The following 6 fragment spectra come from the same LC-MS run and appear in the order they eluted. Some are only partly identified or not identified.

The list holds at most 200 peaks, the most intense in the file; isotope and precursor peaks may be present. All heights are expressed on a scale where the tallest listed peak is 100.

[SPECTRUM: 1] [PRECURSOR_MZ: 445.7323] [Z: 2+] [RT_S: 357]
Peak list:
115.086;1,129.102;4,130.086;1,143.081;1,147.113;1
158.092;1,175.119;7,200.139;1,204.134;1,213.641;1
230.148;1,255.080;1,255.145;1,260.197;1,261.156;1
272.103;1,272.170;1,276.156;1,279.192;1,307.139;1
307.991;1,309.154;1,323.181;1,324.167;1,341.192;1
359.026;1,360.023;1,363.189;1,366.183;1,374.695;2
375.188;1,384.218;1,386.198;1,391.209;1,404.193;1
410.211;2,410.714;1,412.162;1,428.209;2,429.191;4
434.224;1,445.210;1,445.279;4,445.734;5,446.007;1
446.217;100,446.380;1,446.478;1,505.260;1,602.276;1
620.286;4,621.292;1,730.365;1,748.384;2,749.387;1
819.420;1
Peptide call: AAKDAASEK
Probability: 99%
Interpreted peaks: 115.09 -> a2, 129.10 -> y1-H2O, 130.09 -> y1-NH3, 143.08 -> b2, 147.11 -> y1, 200.14 -> internal AK, 276.16 -> y2, 363.19 -> y3, 366.18 -> y7-NH3++, 374.70 -> y7++, 386.20 -> b4, 410.21 -> y8++, 410.71 -> y8++ M+1, 434.22 -> y4, 445.73 -> parent++, 505.26 -> y5, 602.28 -> y6-H2O, 620.29 -> y6, 621.29 -> y6 M+1, 730.37 -> y7-H2O, 748.38 -> y7, 749.39 -> y7 M+1, 819.42 -> y8

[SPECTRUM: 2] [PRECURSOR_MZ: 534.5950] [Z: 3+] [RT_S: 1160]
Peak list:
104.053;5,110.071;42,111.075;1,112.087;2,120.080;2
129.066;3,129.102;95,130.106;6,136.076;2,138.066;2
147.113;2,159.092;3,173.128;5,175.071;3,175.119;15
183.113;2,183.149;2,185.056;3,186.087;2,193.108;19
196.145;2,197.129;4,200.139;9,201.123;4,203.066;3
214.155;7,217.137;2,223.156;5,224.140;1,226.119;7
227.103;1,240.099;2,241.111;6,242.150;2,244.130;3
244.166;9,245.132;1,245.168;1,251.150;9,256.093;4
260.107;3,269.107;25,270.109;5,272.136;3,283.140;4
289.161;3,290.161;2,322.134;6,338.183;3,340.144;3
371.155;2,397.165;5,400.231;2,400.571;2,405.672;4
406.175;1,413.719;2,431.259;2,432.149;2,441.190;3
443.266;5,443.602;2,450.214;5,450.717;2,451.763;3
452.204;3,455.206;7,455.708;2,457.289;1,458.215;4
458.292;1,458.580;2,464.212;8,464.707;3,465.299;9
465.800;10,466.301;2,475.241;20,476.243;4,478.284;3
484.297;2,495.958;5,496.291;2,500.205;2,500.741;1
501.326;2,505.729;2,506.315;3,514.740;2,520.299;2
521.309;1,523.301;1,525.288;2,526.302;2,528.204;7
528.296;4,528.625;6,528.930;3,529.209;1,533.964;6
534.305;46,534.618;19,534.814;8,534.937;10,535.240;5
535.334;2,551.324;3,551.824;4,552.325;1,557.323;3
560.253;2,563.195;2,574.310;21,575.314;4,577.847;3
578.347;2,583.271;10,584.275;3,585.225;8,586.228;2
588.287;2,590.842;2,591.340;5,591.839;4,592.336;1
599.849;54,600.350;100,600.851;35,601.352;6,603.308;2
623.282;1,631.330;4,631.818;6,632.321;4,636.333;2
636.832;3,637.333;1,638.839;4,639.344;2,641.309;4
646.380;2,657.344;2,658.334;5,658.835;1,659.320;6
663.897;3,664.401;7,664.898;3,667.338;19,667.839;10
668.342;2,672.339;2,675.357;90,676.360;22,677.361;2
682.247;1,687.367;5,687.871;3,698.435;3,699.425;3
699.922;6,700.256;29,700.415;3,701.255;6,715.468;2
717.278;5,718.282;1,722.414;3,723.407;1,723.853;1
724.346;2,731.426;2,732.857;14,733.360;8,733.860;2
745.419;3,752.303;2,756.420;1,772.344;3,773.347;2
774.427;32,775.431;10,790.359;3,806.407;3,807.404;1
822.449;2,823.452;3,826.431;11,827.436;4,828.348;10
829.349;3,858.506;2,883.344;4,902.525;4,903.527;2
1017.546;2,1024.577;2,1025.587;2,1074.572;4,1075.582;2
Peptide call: HMAGMGDKVTVWNR
Probability: 99%
Interpreted peaks: 104.05 -> immonium M, 110.07 -> immonium H, 111.08 -> immonium H M+1, 112.09 -> immonium R-NH3, 129.07 -> internal AG, 159.09 -> immonium W, 173.13 -> internal VT-CO, 175.12 -> y1, 183.11 -> internal VT-H2O, 201.12 -> internal VT, 241.11 -> a2, 244.13 -> internal DK, 260.11 -> internal MAG, 269.11 -> b2, 270.11 -> b2 M+1, 272.14 -> y2-NH3, 289.16 -> y2, 322.13 -> b3-H2O, 338.18 -> y5++, 340.14 -> b3, 397.17 -> b4, 405.67 -> b8-H2O++, 406.18 -> b8-H2O++ M+1, 451.76 -> y7++, 455.21 -> b9-H2O++, 455.71 -> b9-H2O++ M+1, 458.22 -> y3-NH3, 464.21 -> b9++, 475.24 -> y3, 476.24 -> y3 M+1, 505.73 -> b10-H2O++, 514.74 -> b10++, 528.20 -> b5, 574.31 -> y4, 575.31 -> y4 M+1, 585.23 -> b6, 586.23 -> b6 M+1, 603.31 -> y10++, 631.82 -> y11++, 632.32 -> y11++ M+1, 657.34 -> y5-H2O, 658.33 -> y5-NH3, 667.34 -> y12++, 667.84 -> y12++ M+1, 668.34 -> y12++ M+2, 675.36 -> y5, 676.36 -> y5 M+1, 677.36 -> y5 M+2, 682.25 -> b7-H2O, 700.26 -> b7, 701.26 -> b7 M+1, 723.85 -> y13-H2O++, 724.35 -> y13-NH3++, 732.86 -> y13++, 733.36 -> y13++ M+1, 733.86 -> y13++ M+2, 756.42 -> y6-H2O, 774.43 -> y6, 775.43 -> y6 M+1, 828.35 -> b8, 829.35 -> b8 M+1, 902.53 -> y7, 903.53 -> y7 M+1, 1017.55 -> y8, 1074.57 -> y9, 1075.58 -> y9 M+1

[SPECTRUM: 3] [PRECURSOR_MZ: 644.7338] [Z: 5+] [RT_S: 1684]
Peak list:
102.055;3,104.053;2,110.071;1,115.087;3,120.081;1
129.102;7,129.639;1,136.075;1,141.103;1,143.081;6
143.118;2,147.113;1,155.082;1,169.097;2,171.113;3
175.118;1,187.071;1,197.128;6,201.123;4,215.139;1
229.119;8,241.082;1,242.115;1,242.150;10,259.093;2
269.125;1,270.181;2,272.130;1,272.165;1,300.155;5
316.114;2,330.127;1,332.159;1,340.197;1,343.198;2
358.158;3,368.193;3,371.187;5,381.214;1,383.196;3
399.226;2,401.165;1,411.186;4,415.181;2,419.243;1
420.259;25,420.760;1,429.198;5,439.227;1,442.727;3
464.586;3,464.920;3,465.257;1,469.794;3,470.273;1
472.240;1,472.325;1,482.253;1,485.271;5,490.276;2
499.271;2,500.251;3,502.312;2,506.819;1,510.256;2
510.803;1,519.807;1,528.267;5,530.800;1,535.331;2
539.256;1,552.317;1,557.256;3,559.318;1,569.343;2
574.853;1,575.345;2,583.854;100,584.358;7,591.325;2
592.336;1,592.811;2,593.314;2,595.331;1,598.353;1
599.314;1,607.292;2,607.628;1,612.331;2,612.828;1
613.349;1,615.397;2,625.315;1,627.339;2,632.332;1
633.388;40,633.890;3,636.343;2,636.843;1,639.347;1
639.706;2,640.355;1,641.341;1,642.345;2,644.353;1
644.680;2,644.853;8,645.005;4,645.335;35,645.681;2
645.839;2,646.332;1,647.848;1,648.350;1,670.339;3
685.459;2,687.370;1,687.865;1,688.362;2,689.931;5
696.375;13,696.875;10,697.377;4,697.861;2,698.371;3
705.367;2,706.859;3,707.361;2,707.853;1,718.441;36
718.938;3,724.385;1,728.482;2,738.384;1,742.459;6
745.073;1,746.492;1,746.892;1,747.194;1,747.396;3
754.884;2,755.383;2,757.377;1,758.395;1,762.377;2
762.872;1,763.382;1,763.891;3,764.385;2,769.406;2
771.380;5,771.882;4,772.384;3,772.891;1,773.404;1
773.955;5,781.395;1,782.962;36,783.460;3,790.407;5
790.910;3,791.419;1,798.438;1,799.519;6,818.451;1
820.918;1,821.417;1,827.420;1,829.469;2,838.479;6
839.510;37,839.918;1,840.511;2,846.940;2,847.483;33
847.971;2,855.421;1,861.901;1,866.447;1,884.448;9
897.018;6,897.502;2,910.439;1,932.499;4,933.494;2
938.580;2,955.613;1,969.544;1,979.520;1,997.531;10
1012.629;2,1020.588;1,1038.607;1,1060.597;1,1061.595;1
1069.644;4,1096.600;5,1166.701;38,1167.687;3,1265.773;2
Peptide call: ELKLEEGKADAPMEVSTPAYKNLNTAFPR
Probability: 90%
Interpreted peaks: 102.06 -> a1, 104.05 -> immonium M, 120.08 -> immonium F, 136.08 -> immonium Y, 175.12 -> y1, 215.14 -> a2, 419.24 -> y3, 464.59 -> y12+++, 464.92 -> y12+++ M+1, 465.26 -> y12+++ M+2, 490.28 -> y4, 530.80 -> y9++, 591.33 -> y5, 592.81 -> b11++, 593.31 -> b11++ M+1, 612.33 -> y10++, 612.83 -> y10++ M+1, 632.33 -> b12-H2O++, 641.34 -> b12++, 647.85 -> y11++, 648.35 -> y11++ M+1, 687.87 -> y12-NH3++, 688.36 -> y12-NH3++ M+1, 696.38 -> y12++, 696.88 -> y12++ M+1, 697.38 -> y12++ M+2, 705.37 -> y6, 706.86 -> b13++, 707.36 -> b13++ M+1, 724.39 -> b6-H2O, 738.38 -> y13-NH3++, 762.38 -> b14-H2O++, 762.87 -> b14-H2O++ M+1, 771.38 -> b14++, 771.88 -> b14++ M+1, 772.38 -> b14++ M+2, 772.89 -> b14++ M+3, 818.45 -> y7, 820.92 -> b15++, 821.42 -> b15++ M+1, 855.42 -> b16-H2O++, 932.50 -> y8, 1060.60 -> y9, 1061.60 -> y9 M+1

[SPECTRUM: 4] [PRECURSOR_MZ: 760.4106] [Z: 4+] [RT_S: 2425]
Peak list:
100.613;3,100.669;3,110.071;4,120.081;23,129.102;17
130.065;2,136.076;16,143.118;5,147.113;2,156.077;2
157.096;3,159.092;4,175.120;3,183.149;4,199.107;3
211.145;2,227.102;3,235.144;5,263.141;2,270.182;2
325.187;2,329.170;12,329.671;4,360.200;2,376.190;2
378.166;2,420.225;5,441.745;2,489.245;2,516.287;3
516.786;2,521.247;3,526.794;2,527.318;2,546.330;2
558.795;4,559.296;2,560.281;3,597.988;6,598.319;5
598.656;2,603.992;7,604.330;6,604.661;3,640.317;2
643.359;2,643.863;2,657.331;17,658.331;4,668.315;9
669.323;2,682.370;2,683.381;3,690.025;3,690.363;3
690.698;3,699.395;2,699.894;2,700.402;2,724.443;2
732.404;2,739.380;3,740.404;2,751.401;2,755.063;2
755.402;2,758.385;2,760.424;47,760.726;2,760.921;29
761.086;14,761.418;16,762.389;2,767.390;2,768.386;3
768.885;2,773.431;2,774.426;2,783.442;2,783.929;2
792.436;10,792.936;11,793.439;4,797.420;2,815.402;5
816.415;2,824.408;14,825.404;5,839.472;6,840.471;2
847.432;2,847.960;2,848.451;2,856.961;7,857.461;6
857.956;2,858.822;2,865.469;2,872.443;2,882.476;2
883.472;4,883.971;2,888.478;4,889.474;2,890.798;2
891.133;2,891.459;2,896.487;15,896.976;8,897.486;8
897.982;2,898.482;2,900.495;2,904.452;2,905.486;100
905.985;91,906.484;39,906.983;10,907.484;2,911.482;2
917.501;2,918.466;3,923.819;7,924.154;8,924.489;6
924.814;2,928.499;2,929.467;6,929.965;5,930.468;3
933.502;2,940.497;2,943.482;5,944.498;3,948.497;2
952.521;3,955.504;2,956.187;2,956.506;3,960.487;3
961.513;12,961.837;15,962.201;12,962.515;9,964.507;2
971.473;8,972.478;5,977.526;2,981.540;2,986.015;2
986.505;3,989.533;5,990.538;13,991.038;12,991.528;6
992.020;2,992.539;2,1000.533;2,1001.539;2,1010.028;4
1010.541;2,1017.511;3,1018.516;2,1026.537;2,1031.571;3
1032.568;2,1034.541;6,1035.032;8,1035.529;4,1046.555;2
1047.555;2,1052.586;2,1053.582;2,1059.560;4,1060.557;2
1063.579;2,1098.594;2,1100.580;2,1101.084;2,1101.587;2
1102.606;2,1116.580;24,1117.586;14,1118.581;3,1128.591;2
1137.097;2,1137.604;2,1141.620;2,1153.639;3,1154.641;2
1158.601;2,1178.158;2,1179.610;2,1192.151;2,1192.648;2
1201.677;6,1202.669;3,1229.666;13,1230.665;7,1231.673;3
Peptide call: GVIVRAQDGYGLPEWIRISIGTPAENAR
Probability: 99%
Interpreted peaks: 129.10 -> a2, 136.08 -> immonium Y, 157.10 -> b2, 159.09 -> immonium W, 175.12 -> y1, 183.15 -> internal LP-CO, 199.11 -> internal TP, 211.15 -> internal LP, 227.10 -> internal PE, 270.18 -> b3, 329.17 -> y6++, 329.67 -> y6++ M+1, 360.20 -> y3, 489.25 -> y4, 558.80 -> b11++, 559.30 -> b11++ M+1, 560.28 -> y5, 603.99 -> y16+++, 604.33 -> y16+++ M+1, 604.66 -> y16+++ M+2, 657.33 -> y6, 658.33 -> y6 M+1, 682.37 -> internal PEWIR, 699.40 -> y13++, 699.89 -> y13++ M+1, 700.40 -> y13++ M+2, 724.44 -> b7, 758.39 -> y7, 783.44 -> y14-H2O++, 783.93 -> y14-NH3++, 792.44 -> y14++, 792.94 -> y14++ M+1, 793.44 -> y14++ M+2, 815.40 -> y8, 839.47 -> b8, 840.47 -> b8 M+1, 847.96 -> y15-H2O++, 848.45 -> y15-NH3++, 856.96 -> y15++, 857.46 -> y15++ M+1, 857.96 -> y15++ M+2, 890.80 -> y24+++, 891.13 -> y24+++ M+1, 891.46 -> y24+++ M+2, 896.49 -> b9, 896.98 -> y16-NH3++, 897.49 -> y16-NH3++ M+1, 897.98 -> y16-NH3++ M+2, 898.48 -> y16-NH3++ M+3, 905.49 -> y16++, 905.99 -> y16++ M+1, 906.48 -> y16++ M+2, 906.98 -> y16++ M+3, 923.82 -> y25+++, 924.15 -> y25+++ M+1, 924.49 -> y25+++ M+2, 928.50 -> y9, 955.50 -> b27+++, 961.51 -> y26+++, 981.54 -> y18-H2O++, 990.54 -> y18++, 991.04 -> y18++ M+1, 1031.57 -> a10, 1032.57 -> a10 M+1, 1047.56 -> b19-NH3++, 1059.56 -> b10, 1060.56 -> b10 M+1, 1100.58 -> y20++, 1101.08 -> y20++ M+1, 1101.59 -> y20++ M+2, 1116.58 -> b11, 1117.59 -> b11 M+1, 1118.58 -> b11 M+2, 1128.59 -> y11, 1201.68 -> a12, 1229.67 -> b12, 1230.67 -> b12 M+1, 1231.67 -> b12 M+2
Likely co-fragmented peptide: YVDFLVKNEALTNDINALTK [z=3] - 147.11 -> y1, 263.14 -> b2, 378.17 -> b3, 888.48 -> y8, 989.53 -> y9, 1102.61 -> y10, 1179.61 -> b10

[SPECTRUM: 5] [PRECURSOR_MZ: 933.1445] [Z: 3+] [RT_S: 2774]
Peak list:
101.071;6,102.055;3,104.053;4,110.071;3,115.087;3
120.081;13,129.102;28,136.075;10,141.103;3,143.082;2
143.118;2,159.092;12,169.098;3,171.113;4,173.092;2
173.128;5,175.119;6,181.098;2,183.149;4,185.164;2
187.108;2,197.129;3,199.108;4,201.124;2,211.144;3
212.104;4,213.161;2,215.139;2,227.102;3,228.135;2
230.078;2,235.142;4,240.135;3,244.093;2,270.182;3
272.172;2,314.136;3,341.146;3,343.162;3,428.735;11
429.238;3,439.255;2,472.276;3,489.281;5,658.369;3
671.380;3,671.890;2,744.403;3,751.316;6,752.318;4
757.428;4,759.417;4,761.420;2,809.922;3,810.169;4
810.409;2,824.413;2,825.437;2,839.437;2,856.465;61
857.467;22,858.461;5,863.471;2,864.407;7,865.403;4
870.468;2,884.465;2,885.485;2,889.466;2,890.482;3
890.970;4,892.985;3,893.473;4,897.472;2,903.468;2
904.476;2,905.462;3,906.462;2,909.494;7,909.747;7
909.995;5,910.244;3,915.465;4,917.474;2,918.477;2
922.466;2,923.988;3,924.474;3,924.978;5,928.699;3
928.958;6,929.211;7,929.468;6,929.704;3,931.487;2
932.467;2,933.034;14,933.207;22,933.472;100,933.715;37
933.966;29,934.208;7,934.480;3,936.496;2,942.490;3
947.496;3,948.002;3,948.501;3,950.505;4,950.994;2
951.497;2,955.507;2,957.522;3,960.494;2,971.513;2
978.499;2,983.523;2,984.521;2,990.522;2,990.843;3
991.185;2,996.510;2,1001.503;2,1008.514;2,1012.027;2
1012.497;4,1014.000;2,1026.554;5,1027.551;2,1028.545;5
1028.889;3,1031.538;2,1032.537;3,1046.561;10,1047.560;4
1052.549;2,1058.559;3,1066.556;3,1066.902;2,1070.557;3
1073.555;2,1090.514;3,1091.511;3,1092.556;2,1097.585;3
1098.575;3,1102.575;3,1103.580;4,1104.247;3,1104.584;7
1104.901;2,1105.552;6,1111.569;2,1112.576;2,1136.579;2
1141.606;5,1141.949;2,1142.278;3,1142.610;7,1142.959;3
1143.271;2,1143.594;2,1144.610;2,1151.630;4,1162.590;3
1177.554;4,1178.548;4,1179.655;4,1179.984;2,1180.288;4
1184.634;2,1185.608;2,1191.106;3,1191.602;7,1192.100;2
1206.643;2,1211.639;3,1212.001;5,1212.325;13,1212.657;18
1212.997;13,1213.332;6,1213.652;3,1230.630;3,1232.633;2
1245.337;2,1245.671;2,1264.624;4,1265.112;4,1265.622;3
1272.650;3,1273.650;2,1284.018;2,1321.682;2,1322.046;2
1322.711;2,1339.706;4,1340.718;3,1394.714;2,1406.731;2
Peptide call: LVSTAVQNGLGGLEWMDGIPGNVGGSLR
Probability: 90%
Interpreted peaks: 101.07 -> immonium Q, 102.06 -> immonium E, 104.05 -> immonium M, 159.09 -> immonium W, 175.12 -> y1, 185.16 -> a2, 213.16 -> b2, 228.14 -> internal GLG, 428.74 -> y9++, 429.24 -> y9++ M+1, 472.28 -> b5, 489.28 -> y5, 759.42 -> y8, 839.44 -> y9-NH3, 856.47 -> y9, 857.47 -> y9 M+1, 870.47 -> b9, 1026.55 -> y11, 1027.55 -> y11 M+1, 1097.59 -> b12, 1105.55 -> y22-NH3++, 1141.61 -> y12, 1142.61 -> y12 M+1, 1272.65 -> y13, 1273.65 -> y13 M+1, 1322.71 -> b14-NH3, 1339.71 -> b14, 1340.72 -> b14 M+1

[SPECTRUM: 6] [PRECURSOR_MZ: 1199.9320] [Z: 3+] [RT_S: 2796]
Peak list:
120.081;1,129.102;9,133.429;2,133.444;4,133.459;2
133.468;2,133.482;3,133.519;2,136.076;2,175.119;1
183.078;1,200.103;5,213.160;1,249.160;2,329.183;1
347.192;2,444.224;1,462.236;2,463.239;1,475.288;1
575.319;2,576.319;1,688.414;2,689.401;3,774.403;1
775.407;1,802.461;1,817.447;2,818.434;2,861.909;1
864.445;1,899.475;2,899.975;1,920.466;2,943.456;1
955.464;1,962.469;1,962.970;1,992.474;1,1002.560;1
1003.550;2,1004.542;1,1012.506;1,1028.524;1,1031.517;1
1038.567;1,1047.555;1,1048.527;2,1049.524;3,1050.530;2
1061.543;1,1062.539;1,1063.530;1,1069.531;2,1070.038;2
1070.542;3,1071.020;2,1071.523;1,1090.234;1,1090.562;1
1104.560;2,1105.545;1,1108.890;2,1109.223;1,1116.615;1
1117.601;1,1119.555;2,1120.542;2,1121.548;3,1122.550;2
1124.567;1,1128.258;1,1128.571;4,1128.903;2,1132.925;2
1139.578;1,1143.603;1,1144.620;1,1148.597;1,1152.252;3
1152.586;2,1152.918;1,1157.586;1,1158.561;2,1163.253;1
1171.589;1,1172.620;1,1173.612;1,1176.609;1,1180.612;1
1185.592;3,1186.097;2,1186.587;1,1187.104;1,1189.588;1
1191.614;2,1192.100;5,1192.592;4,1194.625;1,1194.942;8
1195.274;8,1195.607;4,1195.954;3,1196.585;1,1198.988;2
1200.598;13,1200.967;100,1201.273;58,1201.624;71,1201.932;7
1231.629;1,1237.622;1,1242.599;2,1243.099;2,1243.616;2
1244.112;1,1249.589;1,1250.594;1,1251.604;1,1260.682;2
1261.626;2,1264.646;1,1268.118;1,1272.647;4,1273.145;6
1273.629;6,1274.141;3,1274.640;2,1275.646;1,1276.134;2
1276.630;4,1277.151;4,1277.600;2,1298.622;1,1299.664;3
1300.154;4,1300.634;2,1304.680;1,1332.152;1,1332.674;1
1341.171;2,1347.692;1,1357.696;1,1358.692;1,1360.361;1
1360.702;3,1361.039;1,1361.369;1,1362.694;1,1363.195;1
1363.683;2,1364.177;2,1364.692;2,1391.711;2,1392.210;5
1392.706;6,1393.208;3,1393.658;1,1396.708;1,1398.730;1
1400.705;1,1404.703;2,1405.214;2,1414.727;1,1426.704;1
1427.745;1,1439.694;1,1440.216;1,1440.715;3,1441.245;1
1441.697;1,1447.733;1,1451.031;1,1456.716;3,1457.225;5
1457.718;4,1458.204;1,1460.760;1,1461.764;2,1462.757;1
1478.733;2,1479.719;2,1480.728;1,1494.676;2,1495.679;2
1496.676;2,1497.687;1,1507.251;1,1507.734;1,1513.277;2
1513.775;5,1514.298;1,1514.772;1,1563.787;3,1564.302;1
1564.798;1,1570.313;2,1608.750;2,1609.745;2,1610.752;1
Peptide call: LYSEDLAKQPWFVVANKMDLEGAEENLANFR
Probability: 60%
Interpreted peaks: 120.08 -> immonium F, 136.08 -> immonium Y, 175.12 -> y1, 249.16 -> a2, 920.47 -> b8, 992.47 -> y8, 1031.52 -> b9-NH3, 1048.53 -> b9, 1063.53 -> y9, 1120.54 -> y10, 1121.55 -> y10 M+1, 1122.55 -> y10 M+2, 1128.57 -> b10-NH3, 1249.59 -> y11, 1250.59 -> y11 M+1, 1251.60 -> y11 M+2, 1268.12 -> b22++, 1362.69 -> y12, 1478.73 -> b12, 1608.75 -> y14, 1609.75 -> y14 M+1, 1610.75 -> y14 M+2

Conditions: The sample analysed here came from Akkermansia muciniphila ATCC BAA-835. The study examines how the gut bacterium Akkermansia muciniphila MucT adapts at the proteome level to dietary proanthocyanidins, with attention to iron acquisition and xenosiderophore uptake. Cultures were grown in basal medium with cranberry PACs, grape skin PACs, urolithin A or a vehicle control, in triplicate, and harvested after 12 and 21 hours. Conditions of this sample: strain: MucT (ATCC BAA-835); material: cells; medium: basal medium; treatment: vehicle control; time: 21 h. The digest was prepared with trypsin. Instrument: Orbitrap Exploris 480; fragmentation: HCD.